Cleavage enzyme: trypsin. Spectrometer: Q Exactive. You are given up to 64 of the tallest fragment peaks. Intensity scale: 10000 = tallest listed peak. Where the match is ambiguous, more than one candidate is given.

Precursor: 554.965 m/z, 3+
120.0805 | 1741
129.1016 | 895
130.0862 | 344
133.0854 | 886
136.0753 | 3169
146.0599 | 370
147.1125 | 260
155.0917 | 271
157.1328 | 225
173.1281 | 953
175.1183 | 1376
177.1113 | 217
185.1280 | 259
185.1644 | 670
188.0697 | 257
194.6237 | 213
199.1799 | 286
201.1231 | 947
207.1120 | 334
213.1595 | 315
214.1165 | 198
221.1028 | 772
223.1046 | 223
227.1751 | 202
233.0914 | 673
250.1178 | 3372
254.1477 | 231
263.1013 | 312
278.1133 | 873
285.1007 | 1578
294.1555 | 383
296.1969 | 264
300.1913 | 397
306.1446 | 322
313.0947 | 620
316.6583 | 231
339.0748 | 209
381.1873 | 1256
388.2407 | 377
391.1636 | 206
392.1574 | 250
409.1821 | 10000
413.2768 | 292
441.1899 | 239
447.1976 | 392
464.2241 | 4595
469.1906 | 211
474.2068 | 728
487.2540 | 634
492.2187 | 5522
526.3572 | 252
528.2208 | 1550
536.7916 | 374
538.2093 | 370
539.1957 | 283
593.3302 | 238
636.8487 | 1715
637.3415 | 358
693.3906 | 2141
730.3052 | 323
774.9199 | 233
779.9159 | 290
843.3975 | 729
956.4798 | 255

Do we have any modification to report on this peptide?
The answer is no.

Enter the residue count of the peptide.
14 residues long.

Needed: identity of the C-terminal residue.
Arginine [R].

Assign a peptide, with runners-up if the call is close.
NYLSLVIIDEDGRR
Match confidence: high, 99%
Could also be: -

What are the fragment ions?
[(136.0753, "immonium Y"), (175.1183, "y1"), (194.6237, "y3²⁺"), (250.1178, "a2"), (278.1133, "b2"), (300.1913, "SLV internal"), (316.6583, "y5²⁺"), (388.2407, "y3"), (413.2768, "LSLV internal"), (487.2540, "y8²⁺"), (536.7916, "y9²⁺"), (593.3302, "y10²⁺"), (636.8487, "y11²⁺"), (693.3906, "y12²⁺"), (730.3052, "y6-NH3"), (774.9199, "y13²⁺"), (843.3975, "y7-NH3"), (956.4798, "y8-NH3")]

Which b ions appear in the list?
b2.

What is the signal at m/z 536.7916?
You are looking at y9²⁺ at m/z 536.7916, which corresponds to the last 9 residues (VIIDEDGRR), charge 2+.

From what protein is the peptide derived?
Carboxypeptidase Y-deficient protein 8 (PEP8, P40335), residues 353 to 366.